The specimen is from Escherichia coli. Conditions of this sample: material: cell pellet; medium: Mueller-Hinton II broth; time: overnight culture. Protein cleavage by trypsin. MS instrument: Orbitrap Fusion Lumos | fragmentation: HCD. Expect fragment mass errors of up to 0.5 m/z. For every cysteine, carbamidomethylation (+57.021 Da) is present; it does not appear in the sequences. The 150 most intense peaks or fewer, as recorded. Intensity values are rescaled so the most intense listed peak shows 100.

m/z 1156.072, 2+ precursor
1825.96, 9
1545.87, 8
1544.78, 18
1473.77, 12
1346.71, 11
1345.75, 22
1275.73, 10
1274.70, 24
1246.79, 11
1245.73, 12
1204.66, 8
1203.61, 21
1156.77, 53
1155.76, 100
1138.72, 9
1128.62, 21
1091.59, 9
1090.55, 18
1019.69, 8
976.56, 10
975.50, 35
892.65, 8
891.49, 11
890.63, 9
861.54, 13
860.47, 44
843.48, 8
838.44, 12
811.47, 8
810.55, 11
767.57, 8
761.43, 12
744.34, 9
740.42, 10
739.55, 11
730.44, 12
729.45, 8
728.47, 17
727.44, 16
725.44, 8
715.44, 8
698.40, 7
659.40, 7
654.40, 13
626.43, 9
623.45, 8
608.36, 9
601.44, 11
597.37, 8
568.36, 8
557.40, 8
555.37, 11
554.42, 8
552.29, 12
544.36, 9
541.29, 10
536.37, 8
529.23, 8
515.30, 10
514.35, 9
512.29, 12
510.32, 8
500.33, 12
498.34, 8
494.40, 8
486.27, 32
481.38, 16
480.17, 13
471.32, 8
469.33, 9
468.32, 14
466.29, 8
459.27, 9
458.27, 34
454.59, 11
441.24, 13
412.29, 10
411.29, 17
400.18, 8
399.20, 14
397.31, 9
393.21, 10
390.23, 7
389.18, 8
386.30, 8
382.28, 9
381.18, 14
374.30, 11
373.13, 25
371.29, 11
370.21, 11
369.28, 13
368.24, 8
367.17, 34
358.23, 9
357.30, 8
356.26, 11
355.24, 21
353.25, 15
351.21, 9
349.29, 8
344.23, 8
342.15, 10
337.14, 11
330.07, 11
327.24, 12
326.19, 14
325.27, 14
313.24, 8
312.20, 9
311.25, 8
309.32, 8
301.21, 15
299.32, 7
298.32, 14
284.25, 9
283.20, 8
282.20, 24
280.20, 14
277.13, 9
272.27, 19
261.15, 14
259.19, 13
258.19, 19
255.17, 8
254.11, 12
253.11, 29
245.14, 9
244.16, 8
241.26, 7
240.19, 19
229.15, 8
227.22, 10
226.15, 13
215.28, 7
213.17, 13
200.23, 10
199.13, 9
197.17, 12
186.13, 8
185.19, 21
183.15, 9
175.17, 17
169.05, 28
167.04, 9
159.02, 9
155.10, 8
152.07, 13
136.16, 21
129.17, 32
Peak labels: y(8) at 860.47 | y(9) at 975.50 | a(4) at 458.27 | b(4) at 486.27 | b(3) at 373.13 | y(12) at 1274.70 | y(13) at 1345.75 | b(3)-18 at 355.24 | y(11) at 1203.61 | b(2) at 258.19 | y(2) at 272.27 | b(2)-18 at 240.19 | y(10) at 1090.55 | y(15) at 1544.78 | y(1) at 175.17 | b(4)-18 at 468.32 | b(6) at 654.40 | y(8) 13C at 861.54 | y(3)-17 at 369.28 | y(7) at 761.43 | y(14) at 1473.77 | b(8) at 838.44 | y(5) at 500.33 | y(6) at 601.44 | a(8) at 810.55 | a(7) at 739.55 | y(13) 13C at 1346.71 | a(5) at 555.37 | y(9) 13C at 976.56 | y(12) 13C at 1275.73 | y(7)-17 at 744.34 | y(18) at 1825.96 | a(6) at 626.43 | b(10)-18 at 1019.69 | y(15) 13C at 1545.87 | b(7) at 767.57 | y(3) at 386.30 | y(8)-17 at 843.48
Best candidate: KEDIPALAQAALDDVCTGGNPR (prob. 0.99)
Modified residues: only the fixed ones
Chemical formula: C96H159N29O35S
Calculated monoisotopic mass: 2310.1274 Da
Intensity explained: 31%
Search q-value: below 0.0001
Protein match: Lactaldehyde reductase (fucO, P0A9S2)
Measured neutral mass: 2310.129 Da
Residues the ladder does not order: K1-E2, P5-A6